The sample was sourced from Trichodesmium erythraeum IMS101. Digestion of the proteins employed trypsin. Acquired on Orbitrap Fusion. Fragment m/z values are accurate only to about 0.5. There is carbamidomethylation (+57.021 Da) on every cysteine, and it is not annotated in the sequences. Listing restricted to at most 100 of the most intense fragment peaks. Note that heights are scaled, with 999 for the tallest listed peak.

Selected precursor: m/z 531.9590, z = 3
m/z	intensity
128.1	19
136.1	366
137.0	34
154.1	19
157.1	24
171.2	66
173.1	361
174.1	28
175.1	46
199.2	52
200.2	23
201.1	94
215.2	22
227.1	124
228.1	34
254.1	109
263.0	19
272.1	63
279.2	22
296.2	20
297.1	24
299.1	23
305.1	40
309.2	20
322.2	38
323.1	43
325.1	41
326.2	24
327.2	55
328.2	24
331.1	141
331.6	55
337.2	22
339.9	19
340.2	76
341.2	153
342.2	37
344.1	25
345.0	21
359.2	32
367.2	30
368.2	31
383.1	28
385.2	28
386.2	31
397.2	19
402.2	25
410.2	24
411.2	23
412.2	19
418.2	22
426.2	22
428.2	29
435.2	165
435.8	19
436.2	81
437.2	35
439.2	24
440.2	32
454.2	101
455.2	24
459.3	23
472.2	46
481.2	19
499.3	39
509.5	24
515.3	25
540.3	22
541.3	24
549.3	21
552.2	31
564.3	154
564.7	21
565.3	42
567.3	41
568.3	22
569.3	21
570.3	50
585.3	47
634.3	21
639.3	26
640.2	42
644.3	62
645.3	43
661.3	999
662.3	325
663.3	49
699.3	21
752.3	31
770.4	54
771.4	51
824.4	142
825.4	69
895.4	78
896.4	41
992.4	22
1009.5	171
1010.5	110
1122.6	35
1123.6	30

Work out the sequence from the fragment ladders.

Neutral precursor mass: 1592.855 Da, from m/z 531.9590 at charge 3+.

y series | from C-terminus | start H2O + H+ (19.018):
y1 175.1: +156.1 = R
y2 322.2: +147.1 = F
y3 435.2: +113.0 = L/I
y4 564.3: +129.1 = E
y5 661.3: +97.0 = P
y6 824.4: +163.1 = Y
y7 895.4: +71.0 = A
y8 1009.5: +114.1 = N
y9 1122.6: +113.1 = L/I
Whole peptide (MH+) minus the last y ion: 471.3 = a gap (residues unknown)

The b ions, taken from the N-terminus, build up from a proton (1.007):
b2 201.1: +200.1 = a gap that may be A + E, or L/I + S, or T + V (this step gives no order)
b3 272.1: +71.0 = A
b4 359.2: +87.1 = S
b5 472.2: +113.0 = L/I
b6 585.3: +113.1 = L/I
b7 699.3: +114.0 = N
b8 770.4: +71.1 = A

Partial sequence: <200.1>ASLLNAYPELFR. L is written for L/I.

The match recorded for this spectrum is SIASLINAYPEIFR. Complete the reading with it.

200.1: SI, 200.116 by calculation
Peptide mass: 1592.856 Da (calculated).

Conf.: 0.99
Ions assigned: 661.3 = y5; 136.1 = immonium Y; 173.1 = a2; 662.3 = y5 13C; 1009.5 = y8; 435.2 = y3; 564.3 = y4; 341.2 = b7-H2O²⁺ or b4-H2O; 824.4 = y6; 331.1 = a4 or y5²⁺; 1010.5 = y8 13C; 254.1 = b3-H2O; 454.2 = b5-H2O; 201.1 = b2; 895.4 = y7; 825.4 = y6 13C; 272.1 = b3; 644.3 = y5-NH3; 770.4 = b8; 585.3 = b6; 175.1 = y1; 472.2 = b5; 896.4 = y7 13C; 567.3 = b6-H2O; 305.1 = y2-NH3; 322.2 = y2; 1122.6 = y9; 359.2 = b4; 1123.6 = y9 13C; 455.2 = b5-H2O 13C; 418.2 = y3-NH3; 699.3 = b7